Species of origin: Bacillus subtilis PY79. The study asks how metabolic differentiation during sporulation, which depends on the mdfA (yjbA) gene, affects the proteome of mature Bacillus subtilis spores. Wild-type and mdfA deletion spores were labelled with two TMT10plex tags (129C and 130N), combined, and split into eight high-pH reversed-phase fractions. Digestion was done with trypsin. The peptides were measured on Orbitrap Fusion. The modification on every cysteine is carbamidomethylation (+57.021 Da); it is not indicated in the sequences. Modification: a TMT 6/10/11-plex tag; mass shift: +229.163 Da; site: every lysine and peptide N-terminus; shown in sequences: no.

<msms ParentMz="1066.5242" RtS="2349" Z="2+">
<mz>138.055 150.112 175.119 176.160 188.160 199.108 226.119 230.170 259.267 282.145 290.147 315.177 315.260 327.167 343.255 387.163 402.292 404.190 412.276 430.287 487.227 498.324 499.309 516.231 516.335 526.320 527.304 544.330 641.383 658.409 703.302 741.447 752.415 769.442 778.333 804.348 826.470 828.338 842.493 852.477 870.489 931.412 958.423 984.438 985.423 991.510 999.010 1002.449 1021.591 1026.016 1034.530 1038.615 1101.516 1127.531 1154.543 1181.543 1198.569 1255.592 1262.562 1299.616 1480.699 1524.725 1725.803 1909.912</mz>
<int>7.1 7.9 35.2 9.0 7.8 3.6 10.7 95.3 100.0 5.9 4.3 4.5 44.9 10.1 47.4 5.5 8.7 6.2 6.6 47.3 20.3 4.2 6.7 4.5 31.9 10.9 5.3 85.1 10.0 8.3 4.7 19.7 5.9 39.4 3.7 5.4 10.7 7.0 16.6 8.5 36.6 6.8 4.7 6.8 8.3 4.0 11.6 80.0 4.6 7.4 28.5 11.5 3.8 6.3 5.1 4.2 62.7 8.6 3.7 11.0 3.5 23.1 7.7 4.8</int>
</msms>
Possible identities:
1) ISNPQTPVPTTSEM(+15.99)NDR (near certain)
PTMs: oxidation on M14 | Chemical formula: C85[13C]4H147N24[15N]O33S | Calculated monoisotopic mass: 2131.0418 Da | Backbone bonds with an ion: 9 of 16 | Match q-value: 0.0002 | Species: Bacillus subtilis | Residues the ladder does not order: P7-M14
Marked peaks: y1 175.119 | y2 290.147 | y3 404.190 | y11 1262.562 | b1 343.255 | b2 430.287 | b3 544.330 | b4 641.383 | b5 769.442 | b6 870.489 | y3-NH3 387.163 | y4-CH4SO 487.227 | y6-CH4SO 703.302 | y7-CH4SO 804.348 | y9-CH4SO 1002.449 | y10-CH4SO 1101.516 | y11-CH4SO 1198.569 | y12-CH4SO 1299.616 | y14-CH4SO 1524.725 | y16-CH4SO 1725.803 | b2-H2O 412.276 | b3-H2O 526.320 | b3-NH3 527.304 | b5-NH3 752.415 | b6-H2O 852.477 | a1 315.260 | a2 402.292 | a3 516.335 | a5 741.447 | a6 842.493 | prec-CH4SO++ 1034.530 | internal PQT 327.167 | internal PTTSE 516.231 | tag ion 230.170